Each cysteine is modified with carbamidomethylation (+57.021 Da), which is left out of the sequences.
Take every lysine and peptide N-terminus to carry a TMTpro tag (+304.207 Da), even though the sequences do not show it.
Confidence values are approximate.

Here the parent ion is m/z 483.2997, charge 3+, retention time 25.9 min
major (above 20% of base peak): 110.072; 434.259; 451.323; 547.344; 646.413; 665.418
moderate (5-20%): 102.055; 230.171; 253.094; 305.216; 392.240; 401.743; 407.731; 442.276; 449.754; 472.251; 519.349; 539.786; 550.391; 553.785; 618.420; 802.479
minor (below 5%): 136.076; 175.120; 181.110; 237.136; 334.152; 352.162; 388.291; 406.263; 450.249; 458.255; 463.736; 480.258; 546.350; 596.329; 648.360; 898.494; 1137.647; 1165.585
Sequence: EIVHDVK, confident, 99%
Mods: only the fixed ones; Calculated mass: 1446.8692 Da; Precursor error: +5.6 ppm; Intensity explained: 82%; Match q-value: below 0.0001; Measured neutral mass: 1446.877 Da; Order not fixed by the main ion series: none
Assigned peaks: immonium E at 102.055 | immonium H at 110.072 | internal VH at 237.136 | internal HD at 253.094 | whole tag at 305.216 | internal VHD at 352.162 | b4++ at 392.240 | y4++ at 401.743 | a1 at 406.263 | b1 at 434.259 | y5-H2O++ at 442.276 | b5++ at 449.754 | y1 at 451.323 | a2 at 519.349 | b2 at 547.344 | y2 at 550.391 | a3 at 618.420 | b3 at 646.413 | y3 at 665.418 | y4 at 802.479 | b5 at 898.494

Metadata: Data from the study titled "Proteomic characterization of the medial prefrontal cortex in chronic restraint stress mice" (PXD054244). Organism(s): Mus musculus. Recorded for this sample: material: medial prefrontal cortex. Proteins were proteolysed with trypsin. Spectra from Orbitrap Fusion Lumos.